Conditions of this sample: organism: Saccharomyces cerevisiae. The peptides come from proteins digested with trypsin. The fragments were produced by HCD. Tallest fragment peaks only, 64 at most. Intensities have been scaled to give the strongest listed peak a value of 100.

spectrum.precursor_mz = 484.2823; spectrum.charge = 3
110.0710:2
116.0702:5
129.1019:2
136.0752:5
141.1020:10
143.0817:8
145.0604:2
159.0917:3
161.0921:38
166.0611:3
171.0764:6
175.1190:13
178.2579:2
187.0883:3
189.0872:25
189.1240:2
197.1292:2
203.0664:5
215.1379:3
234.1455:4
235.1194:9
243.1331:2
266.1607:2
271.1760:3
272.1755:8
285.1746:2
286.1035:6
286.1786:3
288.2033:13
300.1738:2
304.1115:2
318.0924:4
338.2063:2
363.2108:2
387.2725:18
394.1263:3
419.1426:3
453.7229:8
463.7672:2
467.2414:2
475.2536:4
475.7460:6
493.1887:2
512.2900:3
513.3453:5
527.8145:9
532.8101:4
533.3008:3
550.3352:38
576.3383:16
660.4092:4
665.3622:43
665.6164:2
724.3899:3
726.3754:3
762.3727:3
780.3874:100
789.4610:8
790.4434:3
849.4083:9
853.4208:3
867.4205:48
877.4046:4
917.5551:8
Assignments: H immonium 110.0710; y1-H2O 129.1019; W immonium 159.0917; a2 272.1755; b2 300.1738; y4 513.3453; y8^2 527.8145; y9^2 576.3383; y5 660.4092; y6 789.4610; y7 917.5551
Rank 1: IWPHKEFPLRK
Match confidence: 90%
Alternative assignments: none in contention
Modified residues: none
Explained intensity: 12%
Neutral mass: 1449.825 Da
Order taken from the database: I1-W2, P8-K11
Looks chimeric with: TSDDYVLR, 2+, precursor 484.74. Ions: y1 175.1190; b2 189.0872; y2 288.2033; b3 304.1115; y3 387.2725; b4 419.1426; y4 550.3352; y5 665.3622; y6 780.3874; y7 867.4205